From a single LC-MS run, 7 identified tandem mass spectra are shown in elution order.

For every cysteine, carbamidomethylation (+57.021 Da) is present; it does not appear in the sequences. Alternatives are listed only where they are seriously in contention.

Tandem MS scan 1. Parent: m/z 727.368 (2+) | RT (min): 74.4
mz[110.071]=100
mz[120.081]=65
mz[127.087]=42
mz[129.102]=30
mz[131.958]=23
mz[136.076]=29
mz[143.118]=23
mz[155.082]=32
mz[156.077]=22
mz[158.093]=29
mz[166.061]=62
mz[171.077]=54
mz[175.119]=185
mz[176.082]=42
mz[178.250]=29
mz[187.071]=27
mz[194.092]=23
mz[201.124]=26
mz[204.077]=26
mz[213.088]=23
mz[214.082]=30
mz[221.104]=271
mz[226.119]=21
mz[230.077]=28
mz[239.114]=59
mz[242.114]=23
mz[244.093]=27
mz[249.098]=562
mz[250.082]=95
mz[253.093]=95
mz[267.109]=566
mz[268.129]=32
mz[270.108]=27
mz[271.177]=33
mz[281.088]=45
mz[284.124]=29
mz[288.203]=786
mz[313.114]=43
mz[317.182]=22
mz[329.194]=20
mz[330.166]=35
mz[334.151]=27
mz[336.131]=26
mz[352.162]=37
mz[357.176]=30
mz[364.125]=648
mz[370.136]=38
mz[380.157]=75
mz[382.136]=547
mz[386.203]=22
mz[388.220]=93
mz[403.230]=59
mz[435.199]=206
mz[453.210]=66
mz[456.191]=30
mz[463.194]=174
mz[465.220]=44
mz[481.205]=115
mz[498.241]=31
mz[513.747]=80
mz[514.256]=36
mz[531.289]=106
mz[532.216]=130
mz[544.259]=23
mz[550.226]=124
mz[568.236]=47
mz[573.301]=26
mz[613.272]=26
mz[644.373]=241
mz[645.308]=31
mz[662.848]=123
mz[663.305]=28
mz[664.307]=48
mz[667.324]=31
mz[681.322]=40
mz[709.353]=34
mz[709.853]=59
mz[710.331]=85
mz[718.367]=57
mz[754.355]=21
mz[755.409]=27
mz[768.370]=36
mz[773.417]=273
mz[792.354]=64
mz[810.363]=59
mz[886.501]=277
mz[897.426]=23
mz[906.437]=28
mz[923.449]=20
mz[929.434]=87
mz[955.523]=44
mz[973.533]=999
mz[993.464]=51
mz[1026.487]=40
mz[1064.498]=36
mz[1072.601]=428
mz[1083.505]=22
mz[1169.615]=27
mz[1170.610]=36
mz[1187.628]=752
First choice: EHDVSLEIQDLR
Assignment confidence: 0.99
Molecular formula: C61H100N18O23; Protein's organism: Homo sapiens
Peak assignments:
973.533: y8
288.203: y2
1187.628: y10
364.125: b3-H2O
267.109: b2
249.098: b2-H2O
382.136: b3
1072.601: y9
886.501: y7
773.417: y6
644.373: y5
175.119: y1
463.194: b4-H2O
550.226: b5-H2O
662.848: y11++
481.205: b4
531.289: y4
110.071: immonium H
253.093: internal HD
453.210: a4
792.354: b7-H2O
239.114: a2
403.230: y3
810.363: b7
718.367: parent-H2O++
568.236: b5
955.523: y8-H2O
681.322: b6
352.162: internal HDV
1170.610: y10-NH3
330.166: internal SLE
271.177: y2-NH3
357.176: internal IQD
158.093: y1-NH3
663.305: b6-H2O
755.409: y6-H2O
1169.615: y10-H2O
244.093: internal QD
201.124: internal SL
386.203: y3-NH3
923.449: b8

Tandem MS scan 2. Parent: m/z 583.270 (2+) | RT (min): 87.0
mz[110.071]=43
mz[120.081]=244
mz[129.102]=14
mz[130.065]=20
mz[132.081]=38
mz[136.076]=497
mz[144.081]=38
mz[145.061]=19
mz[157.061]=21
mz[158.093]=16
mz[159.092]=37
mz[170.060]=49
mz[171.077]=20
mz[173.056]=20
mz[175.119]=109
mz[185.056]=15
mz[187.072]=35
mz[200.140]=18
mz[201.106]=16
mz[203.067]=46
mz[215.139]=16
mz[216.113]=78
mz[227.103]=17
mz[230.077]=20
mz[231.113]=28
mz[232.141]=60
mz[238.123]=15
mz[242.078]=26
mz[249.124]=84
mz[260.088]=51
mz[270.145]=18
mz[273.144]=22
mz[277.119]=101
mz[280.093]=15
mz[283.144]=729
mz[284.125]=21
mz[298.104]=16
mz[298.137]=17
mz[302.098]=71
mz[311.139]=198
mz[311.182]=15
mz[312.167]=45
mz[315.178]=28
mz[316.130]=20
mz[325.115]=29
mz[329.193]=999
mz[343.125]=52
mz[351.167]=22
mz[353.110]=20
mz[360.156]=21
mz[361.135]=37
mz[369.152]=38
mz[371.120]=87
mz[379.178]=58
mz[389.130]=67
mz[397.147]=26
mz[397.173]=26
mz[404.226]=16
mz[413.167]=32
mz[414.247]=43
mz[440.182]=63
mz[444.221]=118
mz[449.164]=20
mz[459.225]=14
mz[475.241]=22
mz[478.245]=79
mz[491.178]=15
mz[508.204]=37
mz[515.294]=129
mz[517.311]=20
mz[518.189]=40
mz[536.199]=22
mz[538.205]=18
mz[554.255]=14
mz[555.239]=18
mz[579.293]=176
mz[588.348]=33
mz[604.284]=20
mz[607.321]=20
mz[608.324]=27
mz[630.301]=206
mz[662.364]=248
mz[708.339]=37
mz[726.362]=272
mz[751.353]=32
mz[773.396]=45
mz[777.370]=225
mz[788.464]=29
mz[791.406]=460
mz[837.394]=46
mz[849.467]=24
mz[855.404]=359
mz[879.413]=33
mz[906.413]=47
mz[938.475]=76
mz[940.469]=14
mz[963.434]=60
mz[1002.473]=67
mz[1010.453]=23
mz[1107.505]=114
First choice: YFEFTVM[Oxidation]GR
Assignment confidence: 0.99
Molecular formula: C54H76N12O15S; Protein's organism: Homo sapiens
Peak assignments:
283.144: a2
136.076: immonium Y
791.406: y7-CH4SO
855.404: y7
726.362: y6
662.364: y6-CH4SO
120.081: immonium F
311.139: b2
579.293: y5
515.294: y5-CH4SO
175.119: y1
478.245: y4
938.475: y8-CH4SO
1002.473: y8
440.182: b3
232.141: y2
379.178: y3
837.394: y7-H2O
414.247: y4-CH4SO
231.113: y4-NH3++
315.178: y3-CH4SO
158.093: y1-NH3

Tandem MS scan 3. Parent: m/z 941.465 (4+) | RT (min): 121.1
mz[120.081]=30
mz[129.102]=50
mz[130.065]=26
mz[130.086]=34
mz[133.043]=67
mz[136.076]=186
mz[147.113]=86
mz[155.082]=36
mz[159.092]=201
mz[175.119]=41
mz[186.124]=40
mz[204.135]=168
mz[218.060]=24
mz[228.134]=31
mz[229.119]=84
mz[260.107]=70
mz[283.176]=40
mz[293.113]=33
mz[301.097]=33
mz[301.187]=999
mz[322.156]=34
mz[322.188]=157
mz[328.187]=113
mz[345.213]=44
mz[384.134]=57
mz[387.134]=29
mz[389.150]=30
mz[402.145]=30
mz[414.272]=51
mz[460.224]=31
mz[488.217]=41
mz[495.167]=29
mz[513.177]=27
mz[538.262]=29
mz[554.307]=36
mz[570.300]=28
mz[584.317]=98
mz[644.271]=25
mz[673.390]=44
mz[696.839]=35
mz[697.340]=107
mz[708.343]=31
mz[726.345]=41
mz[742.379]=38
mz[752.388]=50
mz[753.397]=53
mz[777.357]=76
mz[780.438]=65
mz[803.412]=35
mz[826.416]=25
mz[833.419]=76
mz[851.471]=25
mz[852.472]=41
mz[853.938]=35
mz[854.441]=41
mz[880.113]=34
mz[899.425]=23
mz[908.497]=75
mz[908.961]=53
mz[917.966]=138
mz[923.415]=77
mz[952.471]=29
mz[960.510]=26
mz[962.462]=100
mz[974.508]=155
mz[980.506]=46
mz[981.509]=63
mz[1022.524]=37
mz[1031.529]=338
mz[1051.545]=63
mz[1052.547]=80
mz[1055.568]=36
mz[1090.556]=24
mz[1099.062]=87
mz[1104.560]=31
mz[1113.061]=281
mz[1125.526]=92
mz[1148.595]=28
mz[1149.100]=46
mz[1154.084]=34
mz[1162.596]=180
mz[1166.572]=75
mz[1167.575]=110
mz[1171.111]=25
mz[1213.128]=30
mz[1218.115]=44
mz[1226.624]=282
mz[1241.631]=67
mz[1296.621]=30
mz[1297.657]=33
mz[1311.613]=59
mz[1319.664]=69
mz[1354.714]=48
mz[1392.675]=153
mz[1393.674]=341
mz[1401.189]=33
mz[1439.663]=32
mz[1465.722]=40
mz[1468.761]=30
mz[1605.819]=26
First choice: AVRQEPVQFGEIGGHTQINYVQWYECGTTIPGK
Assignment confidence: 0.99
Molecular formula: C168H252N46O51S; Protein's organism: Homo sapiens
Peak assignments:
301.187: y3
1031.529: b19++
1226.624: b22++
1113.061: b20++
159.092: immonium W
136.076: immonium Y
1162.596: b21++
204.135: y2
974.508: b18++
1392.675: b24-NH3++
917.966: b17++
962.462: y9
584.317: b5
1125.526: y10
147.113: y1
833.419: y8
908.497: b8
1319.664: b23++
133.043: immonium C(cam)
1241.631: b11
780.438: b7
1311.613: y11
908.961: b17-H2O++
414.272: y4
129.102: y1-H2O
1354.714: b12
673.390: y7
1218.115: b22-NH3++
854.441: b16++ 13C
186.124: y2-H2O
1465.722: b25++
283.176: y3-H2O
742.379: b20+++
1022.524: b19-H2O++
1055.568: b9
155.082: internal PG
803.412: b15++
853.938: b16++
130.086: y1-NH3
880.113: b23+++
1154.084: b21-NH3++
293.113: internal YE
1401.189: b24++
1439.663: y12
228.134: internal VQ
120.081: immonium F
1468.761: b14
1605.819: b15
218.060: internal CG
899.425: y15-H2O++
Another precursor seems to contribute: IDVCPENAEVTLTDFR (2+, m/z 939.95): y1 175.119, b2 229.119, y2 322.188, b3 328.187, b4 488.217, y4 538.262, y8 980.506, y9 1051.545

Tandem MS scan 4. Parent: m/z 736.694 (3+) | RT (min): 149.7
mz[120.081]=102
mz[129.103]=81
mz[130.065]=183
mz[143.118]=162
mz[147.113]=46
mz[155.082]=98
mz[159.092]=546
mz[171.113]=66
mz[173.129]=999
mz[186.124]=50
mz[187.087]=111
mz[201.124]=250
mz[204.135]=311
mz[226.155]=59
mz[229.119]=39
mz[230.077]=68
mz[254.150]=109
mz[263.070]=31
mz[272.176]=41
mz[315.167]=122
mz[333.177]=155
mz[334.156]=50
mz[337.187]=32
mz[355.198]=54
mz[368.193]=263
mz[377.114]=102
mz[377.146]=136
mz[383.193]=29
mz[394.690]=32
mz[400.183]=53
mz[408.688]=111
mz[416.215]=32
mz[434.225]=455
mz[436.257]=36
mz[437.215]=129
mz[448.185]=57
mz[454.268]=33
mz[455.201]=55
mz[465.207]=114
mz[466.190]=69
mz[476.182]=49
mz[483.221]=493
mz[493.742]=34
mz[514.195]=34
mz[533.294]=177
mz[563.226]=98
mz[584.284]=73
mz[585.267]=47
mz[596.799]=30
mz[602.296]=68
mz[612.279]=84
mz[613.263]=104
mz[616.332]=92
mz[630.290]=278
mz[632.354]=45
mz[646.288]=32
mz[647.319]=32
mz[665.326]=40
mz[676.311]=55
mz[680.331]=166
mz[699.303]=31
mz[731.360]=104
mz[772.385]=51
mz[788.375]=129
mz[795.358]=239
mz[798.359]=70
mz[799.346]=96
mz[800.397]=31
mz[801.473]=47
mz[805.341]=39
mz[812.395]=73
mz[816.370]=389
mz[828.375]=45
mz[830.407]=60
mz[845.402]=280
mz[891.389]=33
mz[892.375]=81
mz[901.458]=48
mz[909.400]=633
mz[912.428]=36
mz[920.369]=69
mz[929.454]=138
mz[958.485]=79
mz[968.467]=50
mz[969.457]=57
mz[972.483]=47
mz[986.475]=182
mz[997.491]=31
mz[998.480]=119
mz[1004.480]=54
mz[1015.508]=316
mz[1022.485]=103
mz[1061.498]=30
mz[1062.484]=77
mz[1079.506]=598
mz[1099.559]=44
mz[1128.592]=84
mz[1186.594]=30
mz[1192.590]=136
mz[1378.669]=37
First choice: SLPGVNDFWLGINDM[Oxidation]VTEGK
Assignment confidence: 0.99
Molecular formula: C98H150N24O32S; Protein's organism: Homo sapiens
Peak assignments:
173.129: a2
909.400: y8
1079.506: y10
159.092: immonium W
483.221: internal PGVND
434.225: y4
1015.508: y10-CH4SO
204.135: y2
845.402: y8-CH4SO
630.290: internal PGVNDF
368.193: internal PGVN
201.124: b2
795.358: y7
533.294: y5
680.331: y6
143.118: internal LG-CO
333.177: y3
1192.590: y11
377.146: internal NDF
315.167: y3-H2O
998.480: b9-H2O
254.150: internal PGV
731.360: y7-CH4SO
1022.485: y9
377.114: internal NDM[Oxidation]
120.081: immonium F
155.082: internal PG
563.226: internal NDFW
616.332: y6-CH4SO
1128.592: y11-CH4SO
892.375: y8-NH3
129.103: y1-H2O
958.485: y9-CH4SO
1062.484: y10-NH3
812.395: b8-H2O
230.077: internal ND
171.113: internal LG
830.407: b8
455.201: y8++
1004.480: y18++
355.198: b4
400.183: internal GIND
186.124: y2-H2O
334.156: internal FW
476.182: internal NDM[Oxidation]V
972.483: y18-CH4SO++
147.113: y1
665.326: b7-H2O
1378.669: y12
436.257: b5-H2O
454.268: b5
891.389: y8-H2O
416.215: y4-H2O
337.187: b4-H2O
263.070: internal DM[Oxidation]
1186.594: b11
1061.498: y10-H2O
596.799: y11++

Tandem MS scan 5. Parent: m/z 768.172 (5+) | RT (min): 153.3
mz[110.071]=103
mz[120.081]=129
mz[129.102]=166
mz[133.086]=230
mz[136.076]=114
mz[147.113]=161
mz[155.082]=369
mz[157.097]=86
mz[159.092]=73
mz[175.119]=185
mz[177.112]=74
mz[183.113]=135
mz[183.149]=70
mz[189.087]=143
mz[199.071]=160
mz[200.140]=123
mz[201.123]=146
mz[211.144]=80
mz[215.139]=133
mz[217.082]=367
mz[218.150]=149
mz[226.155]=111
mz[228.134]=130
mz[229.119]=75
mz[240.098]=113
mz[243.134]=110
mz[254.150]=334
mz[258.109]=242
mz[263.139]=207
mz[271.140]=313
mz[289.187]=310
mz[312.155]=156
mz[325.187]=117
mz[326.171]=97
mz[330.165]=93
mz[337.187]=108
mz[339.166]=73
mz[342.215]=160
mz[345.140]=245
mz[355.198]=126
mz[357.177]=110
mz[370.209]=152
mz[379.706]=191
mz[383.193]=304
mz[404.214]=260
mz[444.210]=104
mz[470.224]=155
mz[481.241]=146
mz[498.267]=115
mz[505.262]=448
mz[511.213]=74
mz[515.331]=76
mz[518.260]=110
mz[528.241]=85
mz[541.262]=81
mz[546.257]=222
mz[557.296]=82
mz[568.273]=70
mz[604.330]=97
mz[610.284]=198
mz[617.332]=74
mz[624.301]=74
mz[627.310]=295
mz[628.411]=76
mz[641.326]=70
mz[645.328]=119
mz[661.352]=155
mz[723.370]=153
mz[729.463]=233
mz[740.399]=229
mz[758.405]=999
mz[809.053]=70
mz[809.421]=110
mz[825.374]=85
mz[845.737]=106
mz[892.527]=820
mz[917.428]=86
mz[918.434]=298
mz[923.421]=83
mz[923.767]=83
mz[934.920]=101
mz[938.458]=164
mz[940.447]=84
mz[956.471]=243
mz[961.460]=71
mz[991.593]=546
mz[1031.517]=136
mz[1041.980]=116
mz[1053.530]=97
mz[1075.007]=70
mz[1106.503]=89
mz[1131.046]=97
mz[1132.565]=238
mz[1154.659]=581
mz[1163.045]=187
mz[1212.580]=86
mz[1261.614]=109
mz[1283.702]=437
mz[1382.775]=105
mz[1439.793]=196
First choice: VGNVQELSELSEQVLETLHDAM[Oxidation]HETLCPGVTDAAK
Assignment confidence: 0.98
Molecular formula: C161H262N44O60S2; Protein's organism: Homo sapiens
Peak assignments:
758.405: y8
505.262: y5
254.150: internal PGV
271.140: b3
289.187: y3
918.434: y9
627.310: b6
404.214: y4
345.140: internal SEQ
956.471: b9
258.109: internal DAA
1132.565: y11
740.399: b7
610.284: b6-NH3
379.706: y8++
1163.045: y21++
129.102: a2
938.458: b9-H2O
147.113: y1
342.215: a4
312.155: internal ELS-H2O
661.352: y7
470.224: internal PGVTD
723.370: b7-NH3
370.209: b4
218.150: y2
481.241: b5-NH3
201.123: y2-NH3
1031.517: y10
355.198: internal PGVT
200.140: y2-H2O
1041.980: y19++
498.267: b5
809.421: b8-H2O
357.177: internal VQE
1261.614: y12
444.210: internal SEQV
110.071: immonium H
934.920: y17++
1053.530: b19++
1131.046: y21-CH4SO++
604.330: y6
330.165: internal ELS
1106.503: y20++
157.097: b2
1212.580: y22++
541.262: internal PGVTDA
339.166: internal VQE-H2O

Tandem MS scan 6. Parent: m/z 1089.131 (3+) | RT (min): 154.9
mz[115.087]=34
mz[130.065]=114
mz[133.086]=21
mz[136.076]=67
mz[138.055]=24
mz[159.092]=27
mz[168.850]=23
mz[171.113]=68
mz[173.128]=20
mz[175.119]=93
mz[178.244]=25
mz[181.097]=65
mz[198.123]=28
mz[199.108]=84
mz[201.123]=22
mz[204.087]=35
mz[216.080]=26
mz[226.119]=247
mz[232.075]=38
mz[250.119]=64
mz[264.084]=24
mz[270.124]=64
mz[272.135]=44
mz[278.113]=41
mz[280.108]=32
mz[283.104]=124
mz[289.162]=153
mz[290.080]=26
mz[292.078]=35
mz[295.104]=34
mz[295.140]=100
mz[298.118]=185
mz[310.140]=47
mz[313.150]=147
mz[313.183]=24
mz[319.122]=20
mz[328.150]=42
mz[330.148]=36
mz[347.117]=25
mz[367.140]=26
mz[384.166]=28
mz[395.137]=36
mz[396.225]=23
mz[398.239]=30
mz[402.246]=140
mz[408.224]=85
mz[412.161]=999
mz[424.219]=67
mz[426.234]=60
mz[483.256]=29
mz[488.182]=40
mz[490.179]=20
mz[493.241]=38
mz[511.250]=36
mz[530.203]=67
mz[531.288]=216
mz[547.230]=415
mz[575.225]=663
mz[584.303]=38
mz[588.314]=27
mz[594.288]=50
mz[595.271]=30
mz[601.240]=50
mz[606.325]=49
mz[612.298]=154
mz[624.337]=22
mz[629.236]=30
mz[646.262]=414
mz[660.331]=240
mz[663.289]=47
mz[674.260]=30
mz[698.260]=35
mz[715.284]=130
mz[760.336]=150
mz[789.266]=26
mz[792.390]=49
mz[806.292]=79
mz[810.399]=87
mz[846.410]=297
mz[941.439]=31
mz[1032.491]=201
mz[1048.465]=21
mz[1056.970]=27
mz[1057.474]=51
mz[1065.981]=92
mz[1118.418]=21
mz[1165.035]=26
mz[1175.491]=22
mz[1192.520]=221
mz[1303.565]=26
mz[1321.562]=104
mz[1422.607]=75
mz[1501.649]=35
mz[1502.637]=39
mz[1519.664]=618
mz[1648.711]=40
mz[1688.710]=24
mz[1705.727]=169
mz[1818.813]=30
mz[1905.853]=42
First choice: [Gln->pyro-Glu]-QWNYACMPTPQSLGEPTECWWEEINR
Assignment confidence: 0.99
Molecular formula: C144H201N37O45S3; Protein's organism: Homo sapiens
Peak assignments:
412.161: b3
575.225: b4
1519.664: y11
547.230: a4
646.262: b5
846.410: y6
226.119: internal PQ
660.331: y5
1192.520: y8
531.288: y4
1032.491: y7
298.118: b2
1705.727: y13
612.298: internal PQSLGE
289.162: y2
760.336: y11++
313.150: internal PQS
402.246: y3
1321.562: y9
295.140: internal PQS-H2O
175.119: y1
1065.981: y17++
199.108: internal PT
806.292: b6
1422.607: y10
171.113: internal LG
136.076: immonium Y
424.219: internal PTPQ
181.097: internal PT-H2O
250.119: internal NY-CO
270.124: a2
426.234: internal PQSL
1057.474: y17-NH3++
310.140: internal EPT-H2O
272.135: y2-NH3
328.150: internal EPT
1905.853: y15
278.113: internal NY
488.182: internal PTEC
1648.711: y12
1502.637: y11-NH3
232.075: internal AC
330.148: internal MPT
511.250: internal PTPQS
395.137: b3-NH3
292.078: internal CM
1501.649: y11-H2O
280.108: b2-H2O
674.260: internal PTECW
1818.813: y14
629.236: b5-NH3
483.256: internal PQSLG
384.166: a3
198.123: internal PQ-CO
1056.970: y17-H2O++
159.092: immonium W
1165.035: y19++
789.266: b6-NH3
290.080: internal EC
347.117: internal CW
264.084: internal CM-CO
1688.710: y13-NH3
624.337: internal PTPQSL
201.123: internal SL
1175.491: y8-NH3
173.128: internal SL-CO
319.122: internal CW-CO
490.179: internal CMPT

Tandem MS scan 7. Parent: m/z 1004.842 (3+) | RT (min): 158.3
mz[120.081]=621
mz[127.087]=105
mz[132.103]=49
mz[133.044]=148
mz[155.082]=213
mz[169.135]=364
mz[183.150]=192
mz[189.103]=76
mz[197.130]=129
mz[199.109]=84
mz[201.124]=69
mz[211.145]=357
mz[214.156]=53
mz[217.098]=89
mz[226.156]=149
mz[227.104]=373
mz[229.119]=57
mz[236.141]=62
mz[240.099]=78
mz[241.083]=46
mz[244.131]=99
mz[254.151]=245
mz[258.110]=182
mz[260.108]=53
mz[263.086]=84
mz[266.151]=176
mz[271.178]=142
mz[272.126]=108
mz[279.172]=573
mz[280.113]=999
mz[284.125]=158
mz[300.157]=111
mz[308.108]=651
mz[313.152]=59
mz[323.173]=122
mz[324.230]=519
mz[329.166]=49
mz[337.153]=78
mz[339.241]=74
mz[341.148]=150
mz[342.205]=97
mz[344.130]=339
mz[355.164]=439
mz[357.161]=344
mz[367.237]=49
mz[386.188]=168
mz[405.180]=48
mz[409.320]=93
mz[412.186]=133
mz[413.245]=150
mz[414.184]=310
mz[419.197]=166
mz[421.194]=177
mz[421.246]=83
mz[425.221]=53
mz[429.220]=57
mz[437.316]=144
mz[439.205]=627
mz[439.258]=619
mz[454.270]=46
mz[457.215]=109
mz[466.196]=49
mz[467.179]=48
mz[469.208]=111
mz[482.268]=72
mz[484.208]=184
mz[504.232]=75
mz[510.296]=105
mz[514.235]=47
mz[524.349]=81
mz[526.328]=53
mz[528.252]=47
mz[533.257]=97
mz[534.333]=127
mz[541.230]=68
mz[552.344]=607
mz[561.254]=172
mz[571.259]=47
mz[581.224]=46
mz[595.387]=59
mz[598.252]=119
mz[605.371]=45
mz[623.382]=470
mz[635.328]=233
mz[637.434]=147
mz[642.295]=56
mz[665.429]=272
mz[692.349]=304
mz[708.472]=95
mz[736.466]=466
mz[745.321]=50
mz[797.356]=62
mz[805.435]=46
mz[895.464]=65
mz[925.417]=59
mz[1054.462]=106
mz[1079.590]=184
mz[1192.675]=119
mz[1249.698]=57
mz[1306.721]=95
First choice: LPIIDIAPMDIGGPEQEFGVDIGPVCFL
Assignment confidence: 0.99
Molecular formula: C138H214N30O41S2; Protein's organism: Homo sapiens
Peak assignments:
439.205: y3
120.081: immonium F
439.258: internal PIID
552.344: b5
279.172: y2
324.230: b3
623.382: internal PIIDIA
736.466: b7
355.164: internal PEQ
211.145: b2
357.161: internal PVC
344.130: internal PMD
414.184: internal GPVC
692.349: y6
665.429: b6
254.151: internal GPV
635.328: y5
183.150: a2
1079.590: b10
484.208: internal PEQE
421.194: y3-H2O
419.197: internal FGVD
284.125: internal GPE
341.148: internal GGPE
413.245: internal IDIA
133.044: immonium C(cam)
637.434: a6
437.316: b4
412.186: internal GPEQ
534.333: b5-H2O
1192.675: b11
300.157: internal DIA
457.215: internal PMDI
272.126: internal GVD
342.205: internal IID
1306.721: b13
708.472: a7
409.320: a4
524.349: a5
337.153: internal PEQ-H2O
504.232: internal PVCF
1249.698: b12
132.103: y1
367.237: internal IGPV
405.180: internal QEF
514.235: internal PMDIG
571.259: internal PMDIGG
805.435: y7

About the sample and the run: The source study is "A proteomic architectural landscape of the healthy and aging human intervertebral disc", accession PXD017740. Sampled organism(s): Homo sapiens. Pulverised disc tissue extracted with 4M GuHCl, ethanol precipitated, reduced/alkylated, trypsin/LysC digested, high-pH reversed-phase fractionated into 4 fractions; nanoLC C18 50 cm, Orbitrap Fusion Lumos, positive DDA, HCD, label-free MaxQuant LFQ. Experimental condition: material: intervertebral disc; extract: 4M guanidine hydrochloride extract, tryptic peptides; fraction: high pH reversed-phase fraction 2. Cleavage enzyme: trypsin. Fragmentation by HCD; spectra measured on Orbitrap Fusion Lumos.